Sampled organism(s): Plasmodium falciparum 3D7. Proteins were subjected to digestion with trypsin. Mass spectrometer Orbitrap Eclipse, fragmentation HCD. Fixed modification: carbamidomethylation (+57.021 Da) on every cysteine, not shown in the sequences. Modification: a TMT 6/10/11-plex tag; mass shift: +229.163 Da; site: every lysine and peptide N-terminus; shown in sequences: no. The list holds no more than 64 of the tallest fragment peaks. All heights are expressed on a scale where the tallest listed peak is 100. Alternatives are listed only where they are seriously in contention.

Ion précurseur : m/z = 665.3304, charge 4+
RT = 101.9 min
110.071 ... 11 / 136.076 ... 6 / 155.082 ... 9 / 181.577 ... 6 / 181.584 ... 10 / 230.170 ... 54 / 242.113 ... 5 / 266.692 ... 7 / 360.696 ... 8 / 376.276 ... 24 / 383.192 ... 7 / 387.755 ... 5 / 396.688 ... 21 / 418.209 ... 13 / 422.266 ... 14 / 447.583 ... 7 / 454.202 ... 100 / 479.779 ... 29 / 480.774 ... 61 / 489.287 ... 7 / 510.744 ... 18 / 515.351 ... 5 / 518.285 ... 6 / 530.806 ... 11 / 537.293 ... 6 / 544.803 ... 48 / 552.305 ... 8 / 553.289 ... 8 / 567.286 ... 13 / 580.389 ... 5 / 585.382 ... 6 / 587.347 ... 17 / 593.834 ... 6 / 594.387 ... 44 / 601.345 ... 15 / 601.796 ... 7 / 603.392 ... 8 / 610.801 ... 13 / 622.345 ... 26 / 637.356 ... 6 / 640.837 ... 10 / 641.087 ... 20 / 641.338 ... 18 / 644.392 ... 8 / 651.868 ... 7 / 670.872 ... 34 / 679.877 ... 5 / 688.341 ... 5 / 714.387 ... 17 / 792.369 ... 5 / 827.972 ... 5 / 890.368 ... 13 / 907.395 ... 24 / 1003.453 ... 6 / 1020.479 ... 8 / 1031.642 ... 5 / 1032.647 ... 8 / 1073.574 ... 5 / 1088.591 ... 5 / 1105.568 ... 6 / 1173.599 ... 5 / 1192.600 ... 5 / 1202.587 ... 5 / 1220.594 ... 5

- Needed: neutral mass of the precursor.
  Take the m/z, subtract 1.00728, multiply what remains by 4, and you get 2657.292 Da.

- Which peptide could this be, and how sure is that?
  RMCDDLLSPGIDDS(ph)IERK (very high, 99%)

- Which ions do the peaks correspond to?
  155.082 = PG internal, 230.170 = whole tag, 242.113 = SPG internal, 266.692 = y2²⁺, 376.276 = y1, 383.192 = PGID internal, 387.755 = y4²⁺, 396.688 = b4²⁺, 422.266 = y5-H3PO4²⁺, 454.202 = b5²⁺, 479.779 = y6-H3PO4²⁺, 510.744 = b6²⁺, 515.351 = y2-NH3, 537.293 = y7-H3PO4²⁺, 567.286 = b7²⁺, 593.834 = y8-H3PO4²⁺, 601.796 = b8-H2O²⁺, 610.801 = b8²⁺, 622.345 = y9-H3PO4²⁺, 640.837 = p-H3PO4⁴⁺, 641.087 = p-H3PO4⁴⁺+i, 641.338 = p-H3PO4⁴⁺+2i, 644.392 = y3-NH3, 670.872 = y10-H3PO4²⁺, 714.387 = y11-H3PO4²⁺, 792.369 = b4, 890.368 = b5-NH3, 907.395 = b5, 1003.453 = b6-NH3, 1020.479 = b6, 1073.574 = y7-H3PO4, 1192.600 = a8, 1202.587 = b8-H2O, 1220.594 = b8

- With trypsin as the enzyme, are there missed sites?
  Yes; the enzyme missed 2, after R1 and R17.